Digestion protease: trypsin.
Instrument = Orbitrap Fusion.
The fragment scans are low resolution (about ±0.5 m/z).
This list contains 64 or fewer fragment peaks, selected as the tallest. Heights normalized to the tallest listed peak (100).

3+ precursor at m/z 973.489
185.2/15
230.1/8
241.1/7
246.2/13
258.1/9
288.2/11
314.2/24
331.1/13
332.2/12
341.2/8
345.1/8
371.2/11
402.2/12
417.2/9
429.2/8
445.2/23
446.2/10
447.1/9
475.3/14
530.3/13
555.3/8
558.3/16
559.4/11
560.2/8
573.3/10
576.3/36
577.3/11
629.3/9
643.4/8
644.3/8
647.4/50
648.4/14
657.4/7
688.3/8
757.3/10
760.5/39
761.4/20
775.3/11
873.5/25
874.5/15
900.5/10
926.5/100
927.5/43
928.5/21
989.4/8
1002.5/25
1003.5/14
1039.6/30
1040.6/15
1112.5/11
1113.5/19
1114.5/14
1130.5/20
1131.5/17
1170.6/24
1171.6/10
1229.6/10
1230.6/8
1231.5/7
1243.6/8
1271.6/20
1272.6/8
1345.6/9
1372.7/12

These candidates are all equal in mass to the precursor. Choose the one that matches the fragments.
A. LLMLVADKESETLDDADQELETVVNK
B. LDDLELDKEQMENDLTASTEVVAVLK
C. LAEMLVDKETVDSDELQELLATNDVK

LAEMLVDKETVDSDELQELLATNDVK, candidate C. Per candidate, the matched b and y ions number 7 for A, 6 for B and 18 for C.

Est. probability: 99%
Assignments: 246.2 [y2 +VK] | 475.3 [y4 +ND] | 576.3 [y5 +T] | 647.4 [y6 +A] | 760.5 [y7 +L] | 873.5 [y8 +L] | 1002.5 [y9 +E] | 1243.6 [y11 +LQ] | 1372.7 [y12 +E] | 185.2 [b2 +LA] | 314.2 [b3 +E] | 445.2 [b4 +M] | 558.3 [b5 +L] | 657.4 [b6 +V] | 900.5 [b8 +DK] | 1229.6 [b11 +ETV] | 417.2 [a4] | 530.3 [a5] | 1112.5 [b10-H2O or y10-H2O] | 1113.5 [b10-NH3 or y10-NH3] | 1130.5 [b10 or y10] | 446.2 [b4 iso1] | 577.3 [y5 iso1] | 648.4 [y6 iso1] | 761.4 [y7 iso1] | 874.5 [y8 iso1] | 1003.5 [y9 iso1] | 1230.6 [b11 iso1]